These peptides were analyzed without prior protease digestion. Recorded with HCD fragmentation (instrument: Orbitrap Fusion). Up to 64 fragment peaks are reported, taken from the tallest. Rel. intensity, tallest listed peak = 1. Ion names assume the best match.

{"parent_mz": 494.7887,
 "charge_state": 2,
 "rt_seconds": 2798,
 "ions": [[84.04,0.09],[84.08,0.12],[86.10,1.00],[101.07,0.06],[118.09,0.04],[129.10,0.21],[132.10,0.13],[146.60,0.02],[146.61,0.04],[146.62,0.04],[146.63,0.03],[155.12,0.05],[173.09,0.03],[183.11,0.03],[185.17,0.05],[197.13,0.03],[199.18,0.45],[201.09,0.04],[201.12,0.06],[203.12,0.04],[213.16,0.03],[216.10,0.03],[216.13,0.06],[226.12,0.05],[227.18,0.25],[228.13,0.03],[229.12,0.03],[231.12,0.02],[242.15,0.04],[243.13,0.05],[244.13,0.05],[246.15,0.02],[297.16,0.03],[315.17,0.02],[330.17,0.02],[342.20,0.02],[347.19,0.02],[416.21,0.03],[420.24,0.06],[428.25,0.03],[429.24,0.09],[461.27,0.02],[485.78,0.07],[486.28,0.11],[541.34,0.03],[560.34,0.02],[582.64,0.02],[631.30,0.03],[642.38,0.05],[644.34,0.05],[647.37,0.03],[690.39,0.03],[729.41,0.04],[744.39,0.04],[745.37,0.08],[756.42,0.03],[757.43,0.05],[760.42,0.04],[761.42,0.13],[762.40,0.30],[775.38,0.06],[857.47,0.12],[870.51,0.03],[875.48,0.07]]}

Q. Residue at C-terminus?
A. Leucine or isoleucine, symbol L/I.

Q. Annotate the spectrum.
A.
ion	m/z
y(1)	132.10
y(3)	347.19
y(6)	647.37
y(7)	762.40
y(8)	875.48
b(2)	227.18
b(3)	342.20
b(5)	541.34
b(6)	642.38
b(7)	729.41
b(8)	857.47
b(8)++	429.24
y(2)-H2O	242.15
y(2)-NH3	243.13
y(3)-NH3	330.17
y(7)-H2O	744.39
y(7)-NH3	745.37
b(8)-H2O++	420.24
a(2)	199.18
precursor-H2O++	485.78
precursor-NH3++	486.28
internal-AT	173.09
internal-LD-CO	201.12
internal-SQ	216.10
internal-DK-CO	216.13
internal-LD	229.12
internal-DK	244.13
internal-DKA	315.17
internal-DKAT	416.21
internal-LDKA	428.25
imm. Q-NH3	84.04
imm. K-NH3	84.08
imm. L/I	86.10
imm. Q	101.07

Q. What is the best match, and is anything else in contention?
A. LLDKATSQL
Probability: 99%

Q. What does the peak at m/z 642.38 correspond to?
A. The peak at m/z 642.38 is the ion b(6), which here means the first 6 residues (LLDKAT), charge 1+.

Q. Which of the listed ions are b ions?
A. b2, b3, b5, b6, b7 and b8.

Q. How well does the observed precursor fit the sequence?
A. We calculate m/z 494.7873, so the error is +2.8 ppm.

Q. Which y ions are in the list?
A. y1, y3, y6, y7 and y8.